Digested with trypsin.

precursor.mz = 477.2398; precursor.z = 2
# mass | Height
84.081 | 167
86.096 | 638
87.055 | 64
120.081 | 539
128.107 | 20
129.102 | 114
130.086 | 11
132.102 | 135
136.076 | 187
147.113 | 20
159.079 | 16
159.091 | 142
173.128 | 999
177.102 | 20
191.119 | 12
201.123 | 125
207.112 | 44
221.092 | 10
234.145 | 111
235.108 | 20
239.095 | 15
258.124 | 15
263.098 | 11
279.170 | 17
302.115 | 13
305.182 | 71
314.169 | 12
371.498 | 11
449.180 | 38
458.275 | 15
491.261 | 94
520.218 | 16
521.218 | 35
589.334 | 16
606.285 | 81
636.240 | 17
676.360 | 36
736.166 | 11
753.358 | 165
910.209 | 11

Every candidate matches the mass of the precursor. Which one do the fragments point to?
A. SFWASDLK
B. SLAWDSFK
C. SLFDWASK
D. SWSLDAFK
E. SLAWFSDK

Answer: C
The matched b and y ions number 2 for A, 3 for B, 7 for C, 1 for D and 3 for E.

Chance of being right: 99%
Ion assignments:
173.128 → a2
86.096 → Imm-L/I
120.081 → Imm-F
84.081 → Imm-K-NH3
753.358 → y6
159.091 → Imm-W
201.123 → b2
129.102 → y1-H2O
234.145 → y2
491.261 → y4
606.285 → y5
305.182 → y3
449.180 → int FDW
147.113 → y1
520.218 → int FDWA
258.124 → int WA
302.115 → int DW
130.086 → y1-NH3